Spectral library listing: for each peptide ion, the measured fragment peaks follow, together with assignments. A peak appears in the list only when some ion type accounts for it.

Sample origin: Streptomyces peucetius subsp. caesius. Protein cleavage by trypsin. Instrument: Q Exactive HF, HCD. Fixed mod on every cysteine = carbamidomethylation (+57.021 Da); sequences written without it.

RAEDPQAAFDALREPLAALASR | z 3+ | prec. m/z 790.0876
175.119:18% [y1]
183.150:4% [PL-CO internal]
185.129:4% [AL internal]
201.087:3% [AE internal]
211.144:3% [PL internal]
226.119:4% [PQ internal]
245.124:5% [y2-NH3]
316.162:3% [y3-NH3]
357.188:6% [b3]
455.189:12% [b4-NH3]
472.216:100% [b4]
588.347:4% [y6]
634.379:36% [y12++]
697.324:3% [b6]
784.403:11% [precursor-NH3+++]
798.488:15% [y8]
839.396:3% [b8]
927.515:7% [y9]
940.001:3% [y18-H2O++]
940.510:3% [y18-NH3++]
949.020:74% [y18++]
961.995:5% [b18++]
998.019:3% [y19-NH3++]
1018.541:3% [b19++]
1066.594:3% [y10-NH3]
1089.068:3% [b21-NH3++]
1101.484:14% [b10]
Confidence in the match: 99%